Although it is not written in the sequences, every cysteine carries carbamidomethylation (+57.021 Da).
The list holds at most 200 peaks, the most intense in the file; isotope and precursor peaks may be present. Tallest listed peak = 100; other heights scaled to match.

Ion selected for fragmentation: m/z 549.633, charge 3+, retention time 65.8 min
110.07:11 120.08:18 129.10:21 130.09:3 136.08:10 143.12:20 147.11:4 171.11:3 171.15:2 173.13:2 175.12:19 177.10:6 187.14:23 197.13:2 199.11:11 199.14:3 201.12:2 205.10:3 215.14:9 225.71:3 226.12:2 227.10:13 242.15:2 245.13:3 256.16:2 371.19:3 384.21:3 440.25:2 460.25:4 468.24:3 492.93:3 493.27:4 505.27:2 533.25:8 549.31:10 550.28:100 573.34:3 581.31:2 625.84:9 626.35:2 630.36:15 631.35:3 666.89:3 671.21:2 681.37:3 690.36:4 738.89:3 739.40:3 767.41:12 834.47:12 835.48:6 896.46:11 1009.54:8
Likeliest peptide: AVPELQLEHGLAVDR
How sure: high, 99%
Modified residues: none | Chemical formula: C72H119N21O23 | Matched intensity: 39% | Bond coverage: 10 of 14 | Neutral mass: 1645.877 Da | Residues the ladder does not order: A1-V2, L5-Q6, A12-D14
Peaks accounted for: 175.12 y1+, 460.25 y4+, 573.34 y5+, 630.36 y6+, 767.41 y7+, 384.21 y7++, 896.46 y8+, 1009.54 y9+, 505.27 y9++, 625.84 y11++, 690.36 y12++, 738.89 y13++, 492.93 y13+++, 171.11 b2+, 143.12 a2+, 197.13 int(VP), 199.11 int(PE-CO), 227.10 int(PE), 242.15 int(LQ), 371.19 int(ELQ), 468.24 int(PELQ), 110.07 immonium H, 493.27 y13+++ 13C, 626.35 y11++ 13C, 739.40 y13++ 13C

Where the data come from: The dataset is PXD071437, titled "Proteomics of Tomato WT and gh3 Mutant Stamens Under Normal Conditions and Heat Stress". This sample is of Solanum lycopersicum origin. Recorded for this sample: strain: Micro-Tom; material: stamens from 10 mm floral buds. Proteins were digested with trypsin. Instrument = Q Exactive.